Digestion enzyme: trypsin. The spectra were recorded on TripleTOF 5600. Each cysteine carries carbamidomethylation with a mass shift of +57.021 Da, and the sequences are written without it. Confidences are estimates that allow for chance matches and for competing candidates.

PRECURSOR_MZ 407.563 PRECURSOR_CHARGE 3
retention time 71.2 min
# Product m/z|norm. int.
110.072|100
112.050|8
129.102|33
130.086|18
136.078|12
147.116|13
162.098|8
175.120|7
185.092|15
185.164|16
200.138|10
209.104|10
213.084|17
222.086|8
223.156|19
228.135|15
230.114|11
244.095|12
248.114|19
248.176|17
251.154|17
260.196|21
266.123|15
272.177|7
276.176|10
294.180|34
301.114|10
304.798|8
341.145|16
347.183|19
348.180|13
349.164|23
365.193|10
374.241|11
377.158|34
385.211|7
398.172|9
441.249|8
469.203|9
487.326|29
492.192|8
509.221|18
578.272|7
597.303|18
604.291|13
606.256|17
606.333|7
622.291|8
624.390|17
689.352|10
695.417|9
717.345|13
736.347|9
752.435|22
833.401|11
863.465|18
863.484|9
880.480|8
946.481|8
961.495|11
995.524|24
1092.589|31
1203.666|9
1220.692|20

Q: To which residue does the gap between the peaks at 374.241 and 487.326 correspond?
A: The step is 113.085; leucine or isoleucine (L/I) has residue mass 113.084 and matches it.

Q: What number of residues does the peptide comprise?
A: A total of 11 residues.

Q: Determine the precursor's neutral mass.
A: Multiplying (m/z − 1.00728) by 3 gives a neutral mass of 1219.667 Da.

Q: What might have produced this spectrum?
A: KPDQGAHINLK
Estimated confidence: very strong

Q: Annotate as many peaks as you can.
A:
* 110.072 = immonium H
* 129.102 = y1-H2O
* 1092.589 = y10
* 487.326 = y4
* 995.524 = y9
* 752.435 = y7
* 260.196 = y2
* 1220.692 = precursor
* 863.465 = y8-NH3
* 509.221 = b5-NH3
* 597.303 = b6
* 130.086 = y1-NH3
* 624.390 = y5
* 341.145 = int PDQ
* 266.123 = int GAH
* 717.345 = b7-NH3
* 147.116 = y1
* 374.241 = y3
* 961.495 = b9
* 301.114 = int DQG
* 365.193 = int HIN
* 469.203 = int PDQGA
* 695.417 = y6
* 398.172 = int PDQG
* 880.480 = y8

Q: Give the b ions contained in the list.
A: b6 and b9.

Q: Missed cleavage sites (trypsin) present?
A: None present.

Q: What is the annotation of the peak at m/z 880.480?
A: You are looking at y8 at m/z 880.480, which corresponds to the last 8 residues (QGAHINLK), charge 1+.

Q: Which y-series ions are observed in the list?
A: y1, y2, y3, y4, y5, y6, y7, y8, y9 and y10.